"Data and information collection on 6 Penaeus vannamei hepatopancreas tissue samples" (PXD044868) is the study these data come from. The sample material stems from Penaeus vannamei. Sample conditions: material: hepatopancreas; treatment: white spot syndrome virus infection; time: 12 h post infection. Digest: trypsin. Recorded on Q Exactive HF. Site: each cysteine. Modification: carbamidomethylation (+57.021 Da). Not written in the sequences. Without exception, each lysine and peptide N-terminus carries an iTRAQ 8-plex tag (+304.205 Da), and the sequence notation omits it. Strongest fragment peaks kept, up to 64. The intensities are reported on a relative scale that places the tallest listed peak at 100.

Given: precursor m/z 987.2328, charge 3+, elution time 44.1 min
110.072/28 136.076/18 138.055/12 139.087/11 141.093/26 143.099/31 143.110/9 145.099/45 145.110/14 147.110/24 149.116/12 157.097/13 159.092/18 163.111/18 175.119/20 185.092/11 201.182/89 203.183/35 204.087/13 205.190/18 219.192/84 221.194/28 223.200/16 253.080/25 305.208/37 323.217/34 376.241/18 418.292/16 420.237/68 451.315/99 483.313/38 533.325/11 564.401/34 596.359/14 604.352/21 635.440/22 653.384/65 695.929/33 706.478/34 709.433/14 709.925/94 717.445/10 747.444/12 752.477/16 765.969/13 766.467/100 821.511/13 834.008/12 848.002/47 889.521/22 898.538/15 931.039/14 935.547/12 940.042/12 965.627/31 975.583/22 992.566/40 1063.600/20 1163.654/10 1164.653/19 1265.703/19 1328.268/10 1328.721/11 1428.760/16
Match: DLKPENLLYTTAGNDAALK (confidence 99%)
PTMs: only the fixed ones
Calculated mass: 2958.6794 Da
Precursor mass error: -1.0 ppm
Share of listed intensity explained: 49%
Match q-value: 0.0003
Species: Penaeus vannamei
Measured neutral mass: 2958.677 Da
Order not shown by the fragments: P4-E5
Explained peaks:
110.072/28 [?] 136.076/18 [immonium Y] 138.055/12 [?] 139.087/11 [?] 141.093/26 [?] 143.099/31 [?] 143.110/9 [?] 145.099/45 [?] 145.110/14 [?] 147.110/24 [?] 149.116/12 [?] 157.097/13 [?] 159.092/18 [?] 163.111/18 [?] 175.119/20 [?] 185.092/11 [?] 201.182/89 [?] 203.183/35 [?] 204.087/13 [?] 205.190/18 [?] 219.192/84 [?] 221.194/28 [?] 223.200/16 [?] 253.080/25 [?] 305.208/37 [?] 323.217/34 [?] 376.241/18 [?] 418.292/16 [?] 420.237/68 [b1] 451.315/99 [y1] 483.313/38 [b3^2+] 533.325/11 [b2] 564.401/34 [y2] 596.359/14 [b5^2+] 604.352/21 [?] 635.440/22 [y3] 653.384/65 [b6^2+] 695.929/33 [?] 706.478/34 [y4] 709.433/14 [?] 709.925/94 [b7^2+] 717.445/10 [?] 747.444/12 [?] 752.477/16 [?] 765.969/13 [?] 766.467/100 [b8^2+] 821.511/13 [y5] 834.008/12 [?] 848.002/47 [b9^2+] 889.521/22 [b10-18^2+] 898.538/15 [b10^2+] 931.039/14 [?] 935.547/12 [y6] 940.042/12 [b11-18^2+] 965.627/31 [b3] 975.583/22 [?] 992.566/40 [y7] 1063.600/20 [y8] 1163.654/10 [?] 1164.653/19 [y9] 1265.703/19 [y10] 1328.268/10 [?] 1328.721/11 [?] 1428.760/16 [y11]